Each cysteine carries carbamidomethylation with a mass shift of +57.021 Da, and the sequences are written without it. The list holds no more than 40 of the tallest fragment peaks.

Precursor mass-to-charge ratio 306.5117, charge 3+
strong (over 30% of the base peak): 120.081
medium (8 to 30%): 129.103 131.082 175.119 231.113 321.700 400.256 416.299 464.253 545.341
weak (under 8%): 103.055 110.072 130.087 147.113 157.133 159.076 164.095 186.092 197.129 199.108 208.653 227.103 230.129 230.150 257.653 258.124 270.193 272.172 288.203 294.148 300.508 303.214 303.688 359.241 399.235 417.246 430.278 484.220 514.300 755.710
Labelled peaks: 120.081 imm. F; 129.103 y_1-H2O; 130.087 y_1-NH3; 147.113 y_1; 199.108 int PE-CO; 208.653 y_3^2; 227.103 int PE; 258.124 b_2-H2O; 270.193 int IR; 300.508 precursor-H2O^3; 303.214 y_2; 321.700 y_5^2; 399.235 int EIR; 416.299 y_3; 484.220 b_4-H2O; 545.341 y_4
Interpretation: QFPEIRK
Estimated confidence: high, 99%
Next best: nothing close
PTMs: none; Elemental formula: C42H68N12O11; Error: +0.2 ppm; Backbone bonds with an ion: 5 of 6; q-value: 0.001; Precursor neutral mass: 916.513 Da; Order not fixed by the main ion series: Q1-F2

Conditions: Conditions of this sample: material: SDS-PAGE gel band of immunoprecipitate; treatment: immunoprecipitation with monoclonal antibody; extract: antibody pull-down, in-gel digest. Digestion enzyme: trypsin. MS/MS fragmentation: HCD.